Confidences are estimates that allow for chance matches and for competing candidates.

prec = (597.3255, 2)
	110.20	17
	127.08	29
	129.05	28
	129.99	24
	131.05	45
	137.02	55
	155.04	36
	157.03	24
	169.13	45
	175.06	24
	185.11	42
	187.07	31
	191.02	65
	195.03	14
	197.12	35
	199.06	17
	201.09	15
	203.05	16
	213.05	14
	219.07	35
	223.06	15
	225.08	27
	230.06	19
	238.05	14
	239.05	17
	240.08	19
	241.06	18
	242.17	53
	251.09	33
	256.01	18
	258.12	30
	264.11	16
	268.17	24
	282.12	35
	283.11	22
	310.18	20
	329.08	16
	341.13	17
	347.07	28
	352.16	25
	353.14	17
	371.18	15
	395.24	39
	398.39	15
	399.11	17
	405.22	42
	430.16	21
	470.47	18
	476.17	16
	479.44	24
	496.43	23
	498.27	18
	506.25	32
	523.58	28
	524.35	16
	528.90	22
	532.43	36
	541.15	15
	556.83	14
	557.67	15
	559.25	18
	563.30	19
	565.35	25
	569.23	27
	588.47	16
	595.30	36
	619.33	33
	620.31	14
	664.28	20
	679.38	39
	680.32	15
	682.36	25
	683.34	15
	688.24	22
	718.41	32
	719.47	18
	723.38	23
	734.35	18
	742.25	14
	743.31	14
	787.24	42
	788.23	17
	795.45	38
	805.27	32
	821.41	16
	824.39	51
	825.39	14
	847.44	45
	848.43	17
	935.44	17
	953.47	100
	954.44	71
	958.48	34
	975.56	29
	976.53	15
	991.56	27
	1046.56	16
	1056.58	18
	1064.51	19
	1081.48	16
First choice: M(ox)AQEVLTHLK(+8) - 99%
Elemental formula: C45[13C]6H88N12[15N]2O16S | Share of listed intensity explained: 25% | Backbone bonds with an ion: 9 of 9 | Protein: Exportin-1 (XPO1, O14980) | Position in protein: 45-54 | Taxon: Homo sapiens | Observed mass: 1192.636 Da | Order taken from the database: none
Assigned peaks:
  137.02 y1-H2O
  155.04 y1
  191.02 a2
  201.09 b2-H2O
  219.07 b2
  268.17 y2
  310.18 y5^2
  329.08 b3-H2O
  347.07 b3
  405.22 y3
  476.17 b4
  506.25 y4
  588.47 precursor-H2O^2
  619.33 y5
  620.31 y5 13C
  688.24 b6
  718.41 y6
  719.47 y6 13C
  847.44 y7
  848.43 y7 13C
  975.56 y8
  976.53 y8 13C
  1046.56 y9

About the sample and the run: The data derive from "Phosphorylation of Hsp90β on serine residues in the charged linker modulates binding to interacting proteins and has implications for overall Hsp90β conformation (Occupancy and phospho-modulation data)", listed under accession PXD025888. Taxon: Homo sapiens. Mass spectrometer: Orbitrap Fusion. Fragments were measured at unit resolution, so match them within 0.5 m/z.